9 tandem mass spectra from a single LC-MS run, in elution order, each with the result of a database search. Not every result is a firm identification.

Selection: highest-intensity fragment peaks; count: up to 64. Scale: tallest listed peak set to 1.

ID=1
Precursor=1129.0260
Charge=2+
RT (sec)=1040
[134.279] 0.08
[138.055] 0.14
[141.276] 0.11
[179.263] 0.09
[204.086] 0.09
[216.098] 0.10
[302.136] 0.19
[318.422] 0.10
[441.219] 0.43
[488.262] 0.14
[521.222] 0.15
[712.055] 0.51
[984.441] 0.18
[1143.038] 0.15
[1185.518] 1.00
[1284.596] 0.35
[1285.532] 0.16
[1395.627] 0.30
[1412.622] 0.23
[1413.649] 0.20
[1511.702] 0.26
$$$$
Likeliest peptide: IAETDSQVQVSNGSGNIDHER selected as M+1
Assignment confidence: 0.85
Also possible: anything else (confidence 0.15)
PTMs: none
Monoisotopic mass: 2255.0414 Da
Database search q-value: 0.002
Source protein: E1 ubiquitin-activating enzyme (410958, A0A7M7R561)
Neutral mass: 2256.037 Da (M+1 peak)
Fragment ions: 1185.52 = y(11) | 441.22 = y(3) | 1284.60 = y(12) | 1395.63 = y(13)-NH3 | 1511.70 = y(14) | 1412.62 = y(13) | 984.44 = y(9) | 216.10 = internal SQ

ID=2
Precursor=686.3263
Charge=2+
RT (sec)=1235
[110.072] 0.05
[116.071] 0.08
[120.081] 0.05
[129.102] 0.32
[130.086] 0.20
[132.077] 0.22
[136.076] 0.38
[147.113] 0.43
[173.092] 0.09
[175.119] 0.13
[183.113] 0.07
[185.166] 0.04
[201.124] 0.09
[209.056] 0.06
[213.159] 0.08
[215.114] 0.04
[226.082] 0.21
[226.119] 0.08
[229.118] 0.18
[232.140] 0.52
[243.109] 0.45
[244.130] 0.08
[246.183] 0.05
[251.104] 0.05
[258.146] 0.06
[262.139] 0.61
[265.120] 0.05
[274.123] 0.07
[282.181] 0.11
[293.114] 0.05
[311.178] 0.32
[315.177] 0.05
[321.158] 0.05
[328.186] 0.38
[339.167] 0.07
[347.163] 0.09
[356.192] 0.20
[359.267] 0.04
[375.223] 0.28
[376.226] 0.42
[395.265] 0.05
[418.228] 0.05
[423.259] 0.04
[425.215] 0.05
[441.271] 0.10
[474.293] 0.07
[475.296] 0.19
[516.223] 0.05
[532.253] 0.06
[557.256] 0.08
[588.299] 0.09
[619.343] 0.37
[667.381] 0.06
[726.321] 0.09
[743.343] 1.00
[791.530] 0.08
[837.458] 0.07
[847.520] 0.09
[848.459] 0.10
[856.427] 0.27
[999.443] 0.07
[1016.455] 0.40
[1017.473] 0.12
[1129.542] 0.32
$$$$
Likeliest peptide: NQLC[Carbamidomethyl]LPNGQN[Deamidated]GR
Assignment confidence: 0.99
PTMs: carbamidomethylation on C4 and deamidation on N10
Monoisotopic mass: 1370.6361 Da
Error: +1.4 ppm
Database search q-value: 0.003
Source protein: LOW QUALITY PROTEIN: nidogen-2 (LOC408797, A0A7M7L2C4)
Neutral mass: 1370.638 Da
Fragment ions: 743.34 = y(7) | 232.14 = y(2) | 243.11 = b(2) | 1016.46 = y(9) | 1129.54 = y(10) | 856.43 = y(8) | 226.08 = b(2)-NH3 | 356.19 = b(3) | 175.12 = y(1) | 726.32 = y(7)-NH3 | 347.16 = y(3) | 339.17 = b(3)-NH3 | 532.25 = y(5) | 516.22 = b(4) | 215.11 = a(2)

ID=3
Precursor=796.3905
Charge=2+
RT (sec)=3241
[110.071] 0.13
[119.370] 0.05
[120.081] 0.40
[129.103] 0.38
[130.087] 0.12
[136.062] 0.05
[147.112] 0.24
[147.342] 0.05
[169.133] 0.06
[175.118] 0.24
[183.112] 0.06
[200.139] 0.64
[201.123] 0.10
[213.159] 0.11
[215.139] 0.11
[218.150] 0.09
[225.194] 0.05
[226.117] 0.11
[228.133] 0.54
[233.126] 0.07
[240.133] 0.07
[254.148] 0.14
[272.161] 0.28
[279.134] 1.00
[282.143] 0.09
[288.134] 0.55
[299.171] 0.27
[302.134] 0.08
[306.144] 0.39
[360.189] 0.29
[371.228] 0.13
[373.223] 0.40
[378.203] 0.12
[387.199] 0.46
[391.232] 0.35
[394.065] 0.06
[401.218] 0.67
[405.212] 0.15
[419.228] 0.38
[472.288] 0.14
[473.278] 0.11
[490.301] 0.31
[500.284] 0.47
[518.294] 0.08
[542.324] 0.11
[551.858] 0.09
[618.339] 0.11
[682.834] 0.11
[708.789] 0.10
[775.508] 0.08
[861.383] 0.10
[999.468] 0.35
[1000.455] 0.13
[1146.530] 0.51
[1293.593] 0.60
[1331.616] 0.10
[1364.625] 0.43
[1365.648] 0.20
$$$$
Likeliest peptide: NLAFFSTNAVEGTAK, carrying a sodium ion in place of a proton (+21.982 Da) at an undetermined site
Assignment confidence: 0.40
Also possible: anything else (confidence 0.60)
Neutral mass: 1590.766 Da
Fragment ions: 200.14 = a(2) | 1293.59 = y(12) | 228.13 = b(2) | 1146.53 = y(11) | 1364.63 = y(13) | 120.08 = Imm-F | 129.10 = y(1)-H2O | 999.47 = y(10) | 299.17 = b(3) | 147.11 = y(1) | 130.09 = y(1)-NH3 | 682.83 = y(13)^2+ | 201.12 = y(2)-NH3 | 218.15 = y(2) | 282.14 = b(3)-NH3

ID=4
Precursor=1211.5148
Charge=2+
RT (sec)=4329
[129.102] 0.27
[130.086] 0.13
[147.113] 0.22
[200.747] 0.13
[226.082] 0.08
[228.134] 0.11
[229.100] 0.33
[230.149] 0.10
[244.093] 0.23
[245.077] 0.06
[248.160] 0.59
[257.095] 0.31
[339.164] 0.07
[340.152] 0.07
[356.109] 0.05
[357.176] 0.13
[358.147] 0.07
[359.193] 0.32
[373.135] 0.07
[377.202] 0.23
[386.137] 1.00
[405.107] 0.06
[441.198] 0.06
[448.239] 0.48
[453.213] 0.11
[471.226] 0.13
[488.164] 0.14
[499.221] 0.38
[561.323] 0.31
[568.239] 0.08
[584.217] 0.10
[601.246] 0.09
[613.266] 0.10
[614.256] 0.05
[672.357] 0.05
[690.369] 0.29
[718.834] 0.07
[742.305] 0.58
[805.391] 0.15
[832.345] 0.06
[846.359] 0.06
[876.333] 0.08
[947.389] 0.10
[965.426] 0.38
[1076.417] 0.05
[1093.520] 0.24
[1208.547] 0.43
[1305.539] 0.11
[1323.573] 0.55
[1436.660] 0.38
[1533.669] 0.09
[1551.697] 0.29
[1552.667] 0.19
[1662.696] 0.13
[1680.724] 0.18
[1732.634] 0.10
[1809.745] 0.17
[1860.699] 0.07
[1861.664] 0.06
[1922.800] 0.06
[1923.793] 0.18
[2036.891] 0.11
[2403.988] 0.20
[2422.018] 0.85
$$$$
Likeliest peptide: C[Pyro-carbamidomethyl]LELNEEDLDDKC[Carbamidomethyl]DELAETK
Assignment confidence: 0.75
Also possible: anything else (confidence 0.25)
Neutral mass: 2421.015 Da
Fragment ions: 386.14 = b(3) | 2422.02 = prec | 248.16 = y(2) | 742.31 = b(6) | 1323.57 = y(11) | 448.24 = y(4) | 1208.55 = y(10) | 965.43 = y(8) | 499.22 = b(4) | 1436.66 = y(12) | 229.10 = a(2) | 359.19 = y(3)-H2O | 561.32 = y(5) | 257.10 = b(2) | 1551.70 = y(13) | 690.37 = y(6) | 129.10 = y(1)-H2O | 1093.52 = y(9) | 377.20 = y(3) | 244.09 = internal NE | 147.11 = y(1) | 1680.72 = y(14) | 1923.79 = y(16) | 805.39 = y(7) | 488.16 = internal NEED | 471.23 = a(4) | 130.09 = y(1)-NH3 | 357.18 = internal ELN | 2036.89 = y(17) | 228.13 = internal LN | 230.15 = y(2)-H2O | 613.27 = b(5) | 1533.67 = y(13)-H2O | 226.08 = internal NE-H2O | 339.16 = internal ELN-H2O | 718.83 = y(12)^2+ | 358.15 = a(3) | 373.14 = internal NEE | 405.11 = internal C[Carbamidomethyl]DE | 245.08 = internal ED | 832.35 = y(14)-NH3^2+ | 672.36 = y(6)-H2O

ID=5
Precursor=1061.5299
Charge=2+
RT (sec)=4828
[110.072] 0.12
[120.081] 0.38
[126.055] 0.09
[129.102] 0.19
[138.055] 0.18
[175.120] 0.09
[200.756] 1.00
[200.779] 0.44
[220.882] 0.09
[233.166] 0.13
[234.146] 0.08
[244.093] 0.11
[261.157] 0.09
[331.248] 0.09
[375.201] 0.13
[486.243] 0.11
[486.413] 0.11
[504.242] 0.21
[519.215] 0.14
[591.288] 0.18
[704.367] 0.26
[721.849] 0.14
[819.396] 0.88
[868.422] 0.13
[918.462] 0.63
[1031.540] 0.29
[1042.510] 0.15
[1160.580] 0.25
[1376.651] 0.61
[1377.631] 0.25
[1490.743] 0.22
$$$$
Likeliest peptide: IFNEQISTLQQSLDEAER selected as M+1
Assignment confidence: 0.70
Also possible: anything else (confidence 0.30)
Neutral mass: 2121.045 Da (M+1 peak)
Fragment ions: 819.40 = y(7) | 1376.65 = y(12) | 120.08 = Imm-F | 504.24 = b(4) | 519.22 = internal FNEQ | 375.20 = b(3) | 233.17 = a(2) | 486.24 = b(4)-H2O | 175.12 = y(1) | 261.16 = b(2)

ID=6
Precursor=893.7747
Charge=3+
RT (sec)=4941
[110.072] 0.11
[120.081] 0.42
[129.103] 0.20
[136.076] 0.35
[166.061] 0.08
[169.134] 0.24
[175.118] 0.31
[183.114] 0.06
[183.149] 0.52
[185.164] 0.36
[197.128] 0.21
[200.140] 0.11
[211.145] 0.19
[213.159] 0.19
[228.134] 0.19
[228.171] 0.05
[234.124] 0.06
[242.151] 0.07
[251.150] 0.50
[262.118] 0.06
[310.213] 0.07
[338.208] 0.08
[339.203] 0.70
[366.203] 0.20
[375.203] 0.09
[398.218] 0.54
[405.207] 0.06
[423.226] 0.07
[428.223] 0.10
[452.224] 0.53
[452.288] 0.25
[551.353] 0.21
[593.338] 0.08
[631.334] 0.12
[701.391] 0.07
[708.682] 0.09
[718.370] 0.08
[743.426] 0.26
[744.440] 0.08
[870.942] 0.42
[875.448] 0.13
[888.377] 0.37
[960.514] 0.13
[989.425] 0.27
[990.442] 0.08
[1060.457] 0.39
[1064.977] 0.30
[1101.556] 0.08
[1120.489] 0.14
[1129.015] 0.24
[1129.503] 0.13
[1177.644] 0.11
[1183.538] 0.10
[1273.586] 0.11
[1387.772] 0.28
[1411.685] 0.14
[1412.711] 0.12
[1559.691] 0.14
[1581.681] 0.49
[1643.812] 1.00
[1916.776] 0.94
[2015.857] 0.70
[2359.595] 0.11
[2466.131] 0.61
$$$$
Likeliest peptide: VLPIQLVGYDGSAAGGVATGYTDYNR plus a sodium ion in place of a proton (+21.982 Da), site not determined
Assignment confidence: 0.90
Source protein: Spidroin-2 isoform X1 (409486, A0A7M7MP74)
Neutral mass: 2678.302 Da
Fragment ions: 1916.78 = y(19) | 2015.86 = y(20) | 339.20 = internal PIQ | 452.22 = y(3) | 1060.46 = y(9) | 888.38 = y(7) | 185.16 = a(2) | 136.08 = Imm-Y | 175.12 = y(1) | 1064.98 = y(21)^2+ | 989.43 = y(8) | 452.29 = internal LPIQ | 1129.02 = y(22)^2+ | 551.35 = b(5) | 228.13 = internal GVA | 213.16 = b(2) | 1559.69 = y(16) | 1120.49 = y(22)-NH3^2+ | 1273.59 = y(12) | 1177.64 = b(11) | 310.21 = b(3)

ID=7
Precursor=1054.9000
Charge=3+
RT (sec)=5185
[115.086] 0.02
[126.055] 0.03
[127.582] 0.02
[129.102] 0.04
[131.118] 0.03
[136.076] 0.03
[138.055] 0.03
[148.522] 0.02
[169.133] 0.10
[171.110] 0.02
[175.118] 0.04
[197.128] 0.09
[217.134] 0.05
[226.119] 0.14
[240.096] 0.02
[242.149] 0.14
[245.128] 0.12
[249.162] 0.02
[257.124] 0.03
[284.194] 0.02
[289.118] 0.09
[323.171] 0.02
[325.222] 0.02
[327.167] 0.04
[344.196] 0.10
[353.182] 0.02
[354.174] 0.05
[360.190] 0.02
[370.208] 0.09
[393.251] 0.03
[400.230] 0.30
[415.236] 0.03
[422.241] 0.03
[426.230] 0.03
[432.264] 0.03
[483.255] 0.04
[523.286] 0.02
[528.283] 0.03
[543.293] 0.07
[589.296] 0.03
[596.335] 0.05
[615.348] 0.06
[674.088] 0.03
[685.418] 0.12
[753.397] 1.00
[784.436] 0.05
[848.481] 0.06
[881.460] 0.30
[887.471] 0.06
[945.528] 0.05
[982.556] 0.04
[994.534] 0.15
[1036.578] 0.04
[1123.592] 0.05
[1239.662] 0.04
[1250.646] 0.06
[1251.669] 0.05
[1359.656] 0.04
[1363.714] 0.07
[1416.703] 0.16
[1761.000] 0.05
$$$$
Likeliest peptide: LQPFVAQPQSYLGLQQLQQIQPQQPQR selected as M+1
Assignment confidence: 0.85
Also possible: anything else (confidence 0.15)
PTMs: none
Monoisotopic mass: 3160.6782 Da
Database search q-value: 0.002
Source protein: Probable serine/threonine-protein kinase samkC isoform X1 (LOC413113, A0A7M7L1B3)
Neutral mass: 3161.678 Da (M+1 peak)
Fragment ions: 753.40 = y(6) | 400.23 = y(3) | 881.46 = y(7) | 994.53 = y(8) | 242.15 = b(2) | 226.12 = internal QP | 245.13 = internal PF | 344.20 = internal PFV | 370.21 = internal LQQ | 1363.71 = y(11) | 543.29 = internal PFVAQ | 1250.65 = y(10) | 784.44 = b(7) | 354.17 = internal QPQ | 217.13 = internal PF-CO | 175.12 = y(1) | 136.08 = Imm-Y | 589.30 = internal PQSYL | 257.12 = internal QQ | 528.28 = y(4) | 284.19 = internal LGL | 171.11 = internal VA

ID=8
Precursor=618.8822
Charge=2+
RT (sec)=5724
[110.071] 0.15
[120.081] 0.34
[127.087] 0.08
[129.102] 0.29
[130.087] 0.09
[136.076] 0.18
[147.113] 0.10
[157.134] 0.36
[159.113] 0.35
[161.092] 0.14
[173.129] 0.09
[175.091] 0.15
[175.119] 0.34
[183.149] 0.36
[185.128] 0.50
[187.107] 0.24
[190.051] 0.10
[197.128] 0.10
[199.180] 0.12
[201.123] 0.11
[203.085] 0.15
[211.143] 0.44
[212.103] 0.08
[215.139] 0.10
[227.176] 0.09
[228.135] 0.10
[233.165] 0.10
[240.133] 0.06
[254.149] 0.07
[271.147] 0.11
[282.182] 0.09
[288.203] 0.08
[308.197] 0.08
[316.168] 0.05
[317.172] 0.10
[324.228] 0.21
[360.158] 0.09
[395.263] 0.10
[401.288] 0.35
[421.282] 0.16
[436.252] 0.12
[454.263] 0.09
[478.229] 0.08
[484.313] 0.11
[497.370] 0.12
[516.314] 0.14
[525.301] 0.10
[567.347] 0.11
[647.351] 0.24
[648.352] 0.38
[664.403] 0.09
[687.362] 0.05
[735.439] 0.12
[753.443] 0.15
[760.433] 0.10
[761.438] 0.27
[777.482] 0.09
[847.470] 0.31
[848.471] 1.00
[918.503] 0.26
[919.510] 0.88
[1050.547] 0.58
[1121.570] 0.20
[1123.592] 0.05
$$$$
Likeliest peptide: SVLTAAPLPLLAA
Assignment confidence: 0.55
Also possible: anything else (confidence 0.45)
Neutral mass: 1235.750 Da
Fragment ions: 159.11 = a(2) | 187.11 = b(2) | 753.44 = b(8) | 161.09 = y(2) | 735.44 = b(8)-H2O | 484.31 = y(5) | 525.30 = b(6)-H2O | 454.26 = b(5)-H2O | 282.18 = b(3)-H2O

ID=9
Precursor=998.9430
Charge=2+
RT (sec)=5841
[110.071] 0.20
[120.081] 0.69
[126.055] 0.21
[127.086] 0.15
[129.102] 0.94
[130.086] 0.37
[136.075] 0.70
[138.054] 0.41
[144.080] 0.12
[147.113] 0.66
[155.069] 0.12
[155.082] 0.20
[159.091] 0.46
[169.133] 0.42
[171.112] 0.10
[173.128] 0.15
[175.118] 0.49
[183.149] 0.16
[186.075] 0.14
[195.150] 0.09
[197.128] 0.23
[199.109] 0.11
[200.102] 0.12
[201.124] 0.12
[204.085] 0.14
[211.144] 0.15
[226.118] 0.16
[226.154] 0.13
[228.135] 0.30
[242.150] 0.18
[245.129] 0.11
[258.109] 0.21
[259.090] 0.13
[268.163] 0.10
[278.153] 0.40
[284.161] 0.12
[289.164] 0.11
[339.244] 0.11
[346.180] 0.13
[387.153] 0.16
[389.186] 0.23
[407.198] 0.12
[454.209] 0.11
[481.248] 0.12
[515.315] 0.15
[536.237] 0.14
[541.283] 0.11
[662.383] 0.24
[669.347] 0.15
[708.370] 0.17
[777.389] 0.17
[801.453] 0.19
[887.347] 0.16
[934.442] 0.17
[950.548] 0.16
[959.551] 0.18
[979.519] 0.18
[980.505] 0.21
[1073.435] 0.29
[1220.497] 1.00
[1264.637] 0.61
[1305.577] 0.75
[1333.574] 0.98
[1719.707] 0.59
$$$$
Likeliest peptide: M[Oxidation]LEEN[Ammonia-loss]RDWFIQEEMK
Assignment confidence: 0.65
Also possible: anything else (confidence 0.35)
Neutral mass: 1995.871 Da
Fragment ions: 1220.50 = b(9) | 1333.57 = b(10) | 129.10 = y(1)-H2O | 120.08 = Imm-F | 147.11 = y(1) | 1719.71 = b(13) | 159.09 = Imm-W | 278.15 = y(2) | 130.09 = y(1)-NH3 | 1073.44 = b(8) | 197.13 = b(2)-CH4SO | 389.19 = y(3)-H2O | 777.39 = y(6) | 387.15 = internal QEE | 887.35 = b(7) | 536.24 = y(4) | 407.20 = y(3) | 454.21 = y(7)-NH3^2+

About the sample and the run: Sample origin: Apis mellifera. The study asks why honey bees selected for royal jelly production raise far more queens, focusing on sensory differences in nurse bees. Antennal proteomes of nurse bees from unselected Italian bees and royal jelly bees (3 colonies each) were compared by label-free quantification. The enzyme used for digestion was trypsin. The experiment used Q Exactive as its mass spectrometer.